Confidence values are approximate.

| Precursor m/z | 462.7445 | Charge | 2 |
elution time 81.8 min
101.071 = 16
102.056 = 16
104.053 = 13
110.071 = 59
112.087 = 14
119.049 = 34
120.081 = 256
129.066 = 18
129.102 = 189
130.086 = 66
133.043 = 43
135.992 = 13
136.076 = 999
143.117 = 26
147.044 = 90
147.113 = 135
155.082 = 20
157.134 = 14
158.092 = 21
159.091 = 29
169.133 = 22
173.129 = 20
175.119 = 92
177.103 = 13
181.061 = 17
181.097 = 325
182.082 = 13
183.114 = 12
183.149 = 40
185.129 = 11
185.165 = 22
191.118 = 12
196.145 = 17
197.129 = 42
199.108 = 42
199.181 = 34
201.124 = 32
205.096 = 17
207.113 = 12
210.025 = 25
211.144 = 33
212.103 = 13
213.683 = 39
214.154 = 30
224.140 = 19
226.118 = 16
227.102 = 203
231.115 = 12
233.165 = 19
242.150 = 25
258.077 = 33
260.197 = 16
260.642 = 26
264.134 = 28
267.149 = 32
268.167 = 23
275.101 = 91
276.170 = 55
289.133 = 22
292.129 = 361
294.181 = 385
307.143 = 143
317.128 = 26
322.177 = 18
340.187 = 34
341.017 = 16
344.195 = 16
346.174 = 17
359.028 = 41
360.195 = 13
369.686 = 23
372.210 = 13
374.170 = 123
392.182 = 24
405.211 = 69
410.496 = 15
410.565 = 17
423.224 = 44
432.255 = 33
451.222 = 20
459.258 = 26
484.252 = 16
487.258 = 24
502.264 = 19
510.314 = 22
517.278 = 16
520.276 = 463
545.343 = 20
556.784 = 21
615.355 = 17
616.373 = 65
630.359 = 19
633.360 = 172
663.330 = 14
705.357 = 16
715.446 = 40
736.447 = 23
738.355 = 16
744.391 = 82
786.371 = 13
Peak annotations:
101.071 → immonium Q
102.056 → immonium E
120.081 → immonium F
129.102 → y1-H2O
130.086 → y1-NH3
136.076 → immonium Y
147.113 → y1
183.149 → internal IP-CO
199.108 → internal PE-CO
211.144 → internal IP
214.154 → internal QI-CO
227.102 → internal PE
242.150 → internal QI
260.642 → y4++
264.134 → a2
275.101 → b2-NH3
276.170 → y2-H2O
292.129 → b2
294.181 → y2
322.177 → internal IPE-H2O
340.187 → internal IPE
372.210 → y6-H2O++
374.170 → internal PEF
405.211 → b3
423.224 → y3
484.252 → b4-H2O
487.258 → internal IPEF
502.264 → b4
520.276 → y4
615.355 → y5-H2O
633.360 → y5
744.391 → y6-NH3
Candidate sequences:
1) YQIPEFK	98%
Chemical formula: C45H65N9O12 | Calculated monoisotopic mass: 923.4753 Da | Explained intensity: 66% | Backbone bonds with an ion: 5 of 6 | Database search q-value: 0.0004 | From protein: AB hydrolase-1 domain-containing protein (DPMN_107648, A0A9D4K7C2) | Residues: 51-57 | Observed mass: 923.474 Da | Residues whose order the peaks leave open: Y1-Q2

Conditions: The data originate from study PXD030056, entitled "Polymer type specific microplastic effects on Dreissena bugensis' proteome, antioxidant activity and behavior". The origin of the sample is Dreissena rostriformis bugensis. The sample: material: digestive gland. The peptides come from proteins digested with trypsin. Measurements were performed with Q Exactive HF-X as the instrument.